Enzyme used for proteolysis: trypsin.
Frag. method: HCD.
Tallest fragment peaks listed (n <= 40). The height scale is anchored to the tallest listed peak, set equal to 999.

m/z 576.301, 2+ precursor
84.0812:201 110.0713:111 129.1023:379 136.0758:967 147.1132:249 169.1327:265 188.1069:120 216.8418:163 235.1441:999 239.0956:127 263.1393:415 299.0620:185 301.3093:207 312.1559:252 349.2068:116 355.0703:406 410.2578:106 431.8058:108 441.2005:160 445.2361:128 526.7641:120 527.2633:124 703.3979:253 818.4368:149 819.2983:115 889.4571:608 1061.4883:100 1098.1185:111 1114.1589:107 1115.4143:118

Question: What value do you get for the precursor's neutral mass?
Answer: Neutral mass = 2 × (m/z − 1.00728) = 1150.587 Da.

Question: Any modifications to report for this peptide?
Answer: None.

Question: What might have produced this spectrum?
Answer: VYADKPETTK
Chance of being right: 99%

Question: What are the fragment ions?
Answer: immonium K-NH3 (84.0812); y1-H2O (129.1023); immonium Y (136.0758); y1 (147.1132); a2 (235.1441); b2 (263.1393); y3 (349.2068); y8^2 (445.2361); y9^2 (526.7641); y9^2 M+1 (527.2633); y6 (703.3979); y7 (818.4368); y8 (889.4571)

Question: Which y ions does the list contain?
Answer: y1, y3, y6, y7, y8 and y9.

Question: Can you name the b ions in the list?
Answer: b2.